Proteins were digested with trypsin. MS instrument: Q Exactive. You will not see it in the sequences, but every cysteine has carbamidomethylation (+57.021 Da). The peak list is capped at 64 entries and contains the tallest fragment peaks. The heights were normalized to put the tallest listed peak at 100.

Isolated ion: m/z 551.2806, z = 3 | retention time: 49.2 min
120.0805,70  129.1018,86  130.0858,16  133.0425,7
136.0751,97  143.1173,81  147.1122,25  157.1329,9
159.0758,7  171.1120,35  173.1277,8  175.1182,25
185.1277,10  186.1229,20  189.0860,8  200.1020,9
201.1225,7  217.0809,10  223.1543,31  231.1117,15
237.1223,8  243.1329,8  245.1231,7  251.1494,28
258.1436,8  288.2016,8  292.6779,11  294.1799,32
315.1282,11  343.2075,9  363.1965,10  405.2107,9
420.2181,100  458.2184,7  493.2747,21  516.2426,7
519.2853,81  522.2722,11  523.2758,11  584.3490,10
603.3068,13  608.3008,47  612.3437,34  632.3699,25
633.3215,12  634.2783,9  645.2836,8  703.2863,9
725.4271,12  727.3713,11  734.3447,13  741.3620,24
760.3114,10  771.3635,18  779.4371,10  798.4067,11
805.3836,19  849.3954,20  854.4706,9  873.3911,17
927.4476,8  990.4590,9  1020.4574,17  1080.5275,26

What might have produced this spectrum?
AVSEGKGDEFLVGTSR
Confidence: 0.99

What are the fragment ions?
120.0805 [imm(F)] | 143.1173 [a2] | 159.0758 [internal GT] | 171.1120 [b2] | 175.1182 [y1] | 186.1229 [internal GK] | 189.0860 [internal TS] | 217.0809 [internal SE] | 245.1231 [y2-NH3] | 258.1436 [b3] | 363.1965 [y3] | 420.2181 [y4] | 519.2853 [y5] | 608.3008 [b12-NH3++] | 632.3699 [y6] | 633.3215 [y12++] | 741.3620 [y14++] | 779.4371 [y7] | 873.3911 [b9] | 1020.4574 [b10] | 1080.5275 [y10]

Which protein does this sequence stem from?
Echinoderm microtubule-associated protein-like 4 (LOC115597163, A0A671XXX1), residues 579 to 594.